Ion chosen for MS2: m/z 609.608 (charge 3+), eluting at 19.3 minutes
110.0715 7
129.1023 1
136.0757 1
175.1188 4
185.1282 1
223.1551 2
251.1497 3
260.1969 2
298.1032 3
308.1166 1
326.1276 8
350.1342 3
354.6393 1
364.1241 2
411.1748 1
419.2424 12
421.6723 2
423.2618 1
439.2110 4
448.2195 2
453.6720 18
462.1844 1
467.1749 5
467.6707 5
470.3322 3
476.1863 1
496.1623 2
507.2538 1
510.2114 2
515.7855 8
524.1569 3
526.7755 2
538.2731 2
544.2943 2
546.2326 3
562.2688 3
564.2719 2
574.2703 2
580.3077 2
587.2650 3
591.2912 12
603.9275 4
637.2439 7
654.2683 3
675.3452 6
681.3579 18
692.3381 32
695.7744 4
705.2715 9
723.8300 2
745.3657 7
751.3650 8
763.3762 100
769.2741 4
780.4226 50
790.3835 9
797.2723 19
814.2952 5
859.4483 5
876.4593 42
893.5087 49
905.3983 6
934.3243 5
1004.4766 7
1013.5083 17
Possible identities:
#1 QDHC(cam)LC(cam)HLATGDMLR - firm
Theoretical neutral mass: 1825.8022 Da
Bond coverage: 9 of 14
Protein: adenylate kinase (PPAR00522_LOCUS13274, A0A7S0V1Q0)
Neutral mass: 1825.802 Da
Order not shown by the fragments: Q1-H3, C4-L5, G11-D12, M13-L14
Ion assignments: 175.12 [y1+]; 419.24 [y3+]; 591.29 [y5+]; 692.34 [y6+]; 763.38 [y7+]; 876.46 [y8+]; 1013.51 [y9+]; 723.83 [y12++]; 654.27 [b5+]; 814.30 [b6+]; 574.27 [y5-NH3+]; 745.37 [y7-H2O+]; 364.12 [b3-NH3+]; 524.16 [b4-NH3+]; 637.24 [b5-NH3+]; 797.27 [b6-NH3+]; 934.32 [b7-NH3+]; 467.17 [b7-H2O++]; 467.67 [b7-NH3++]; 603.93 [precursor-NH3+++]; 185.13 [int. LA]; 223.16 [int. HL-CO]; 251.15 [int. HL]; 110.07 [Imm-H]

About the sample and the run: Source species: Polytomella sp. SAG 198.80. Recorded for this sample: strain: SAG 198.80; material: cells; medium: HBP medium with butyrate (1 gC/L); time: exponential growth phase. The peptides come from proteins digested with trypsin. Acquired on Q Exactive HF.